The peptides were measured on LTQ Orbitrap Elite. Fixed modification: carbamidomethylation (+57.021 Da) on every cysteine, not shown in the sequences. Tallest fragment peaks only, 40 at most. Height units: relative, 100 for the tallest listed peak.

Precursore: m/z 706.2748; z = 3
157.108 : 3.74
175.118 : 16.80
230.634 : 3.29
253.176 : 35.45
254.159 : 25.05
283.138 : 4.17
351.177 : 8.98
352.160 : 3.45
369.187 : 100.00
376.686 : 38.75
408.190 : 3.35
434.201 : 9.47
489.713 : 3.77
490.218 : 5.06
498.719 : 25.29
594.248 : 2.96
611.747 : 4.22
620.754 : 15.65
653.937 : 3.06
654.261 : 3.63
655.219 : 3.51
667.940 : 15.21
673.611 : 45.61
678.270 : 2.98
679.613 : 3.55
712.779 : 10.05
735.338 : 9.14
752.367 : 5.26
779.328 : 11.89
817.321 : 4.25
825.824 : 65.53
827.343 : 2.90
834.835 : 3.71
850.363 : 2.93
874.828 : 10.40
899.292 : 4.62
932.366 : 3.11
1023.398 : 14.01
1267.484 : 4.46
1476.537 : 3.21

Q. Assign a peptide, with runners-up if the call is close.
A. RPDPES[Phospho]DEDEDYERER
Posterior probability: 99%

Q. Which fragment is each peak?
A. 157.108 is y(1)-H2O | 175.118 is y(1) | 230.634 is y(3)(2+) | 254.159 is b(2) | 351.177 is b(3)-H2O | 352.160 is b(3)-NH3 | 369.187 is b(3) | 376.686 is y(5)(2+) | 434.201 is y(6)(2+) | 489.713 is y(7)-H2O(2+) | 498.719 is y(7)(2+) | 611.747 is y(9)-H2O(2+) | 620.754 is y(9)(2+) | 673.611 is precursor-H3PO4(3+) | 678.270 is y(10)(2+) | 712.779 is y(11)-H3PO4(2+) | 735.338 is y(5)-NH3 | 752.367 is y(5) | 779.328 is b(7)-H3PO4 | 825.824 is y(13)-H3PO4(2+) | 850.363 is y(6)-NH3 | 874.828 is y(13)(2+) | 1023.398 is b(9)-H3PO4 | 1267.484 is b(11)-H3PO4

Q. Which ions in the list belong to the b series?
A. b2 and b3.

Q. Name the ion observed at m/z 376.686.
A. Ion y(5)(2+) is the peak at m/z 376.686: the last 5 residues (YERER), charge 2+.

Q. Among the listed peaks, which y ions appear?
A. y1, y3, y5, y6, y7, y9, y10 and y13.